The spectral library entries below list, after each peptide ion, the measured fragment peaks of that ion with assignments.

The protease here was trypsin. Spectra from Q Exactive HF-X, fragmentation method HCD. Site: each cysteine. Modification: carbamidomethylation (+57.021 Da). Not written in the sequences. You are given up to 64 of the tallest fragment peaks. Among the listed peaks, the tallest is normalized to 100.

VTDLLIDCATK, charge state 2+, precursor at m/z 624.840
1) [110.0730]=23
2) [115.0882]=10
3) [120.0829]=11
4) [128.1088]=23
5) [129.1041]=36 (y1-H2O)
6) [130.0885]=16 (y1-NH3)
7) [136.0777]=43
8) [147.1146]=29 (y1)
9) [157.1356]=9
10) [159.0939]=9
11) [159.1152]=8
12) [169.1359]=24
13) [171.1147]=10
14) [173.1308]=67 (a2)
15) [175.1217]=9
16) [183.1155]=21 (b2-H2O)
17) [185.1305]=14
18) [185.1674]=14
19) [186.1260]=15
20) [187.1100]=28
21) [197.1309]=15
22) [201.1261]=76 (b2)
23) [213.1630]=9
24) [215.1058]=8
25) [217.0852]=10 (int. TD)
26) [218.1534]=10
27) [226.1213]=10
28) [227.1785]=9 (int. LL)
29) [229.1215]=30 (int. DL)
30) [234.1477]=16
31) [248.1637]=11 (y2)
32) [251.1058]=9
33) [279.1005]=11
34) [284.1997]=11
35) [298.1438]=47 (b3-H2O)
36) [300.9345]=10
37) [310.1801]=8
38) [316.1545]=74 (b3)
39) [330.1697]=28 (int. TDL)
40) [342.2070]=12 (int. DLL)
41) [392.1863]=10
42) [401.2460]=22 (a4)
43) [428.2932]=11
44) [429.2387]=26 (b4)
45) [443.2568]=18 (int. TDLL)
46) [475.2489]=13
47) [479.2343]=30 (y4)
48) [494.2150]=11
49) [593.2649]=21
50) [594.2617]=52 (y5)
51) [669.3384]=19
52) [674.8015]=10
53) [707.3479]=100 (y6)
54) [734.3991]=12
55) [819.4177]=9
56) [820.4330]=87 (y7)
57) [847.4875]=10
58) [850.3637]=10
59) [933.5158]=31 (y8)
60) [1035.5601]=15
61) [1048.5496]=70 (y9)
62) [1134.5685]=17
63) [1149.5972]=23 (y10)
64) [1185.5217]=26
Estimated confidence: very strong

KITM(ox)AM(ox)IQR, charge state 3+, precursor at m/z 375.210
1) [102.0567]=13
2) [110.0729]=30
3) [120.0830]=10
4) [129.1041]=100
5) [130.0882]=23
6) [136.0778]=23
7) [143.1201]=11
8) [147.1146]=31
9) [158.0953]=8 (y1-NH3)
10) [169.1361]=9
11) [175.1212]=72 (y1)
12) [183.1508]=14
13) [197.1673]=11
14) [199.1831]=9
15) [215.1418]=13
16) [239.1177]=11
17) [245.6424]=11 (b4++)
18) [246.1595]=11
19) [249.0965]=11
20) [250.1551]=9
21) [256.6578]=19
22) [257.1594]=22
23) [265.6785]=21
24) [266.9115]=11
25) [270.6550]=9
26) [286.1559]=14 (y2-NH3)
27) [296.9545]=16
28) [300.9401]=38
29) [303.1831]=42 (y2)
30) [303.2163]=9
31) [305.1857]=22
32) [326.8679]=49
33) [342.1931]=9
34) [343.2395]=13 (b3)
35) [348.2003]=41
36) [352.5476]=15
37) [365.7038]=9
38) [377.7210]=12
39) [382.1951]=9
40) [391.1996]=10 (y6++)
41) [392.1961]=9
42) [409.7191]=14
43) [411.2507]=11
44) [414.5784]=14
45) [416.2661]=75 (y3)
46) [418.1630]=14
47) [418.2210]=13
48) [426.2623]=10
49) [456.2650]=9
50) [457.2634]=20
51) [466.2658]=13
52) [490.2746]=14 (b4)
53) [497.3176]=9 (b5-CH4SO)
54) [499.3073]=14 (y4-CH4SO)
55) [515.3251]=19
56) [516.3295]=22
57) [528.7717]=9
58) [533.3253]=9
59) [561.3150]=29 (b5)
60) [563.3115]=14 (y4)
61) [570.3439]=19 (y5-CH4SO)
62) [587.2864]=10
63) [605.3012]=14
64) [634.3445]=14 (y5)
Estimated confidence: very strong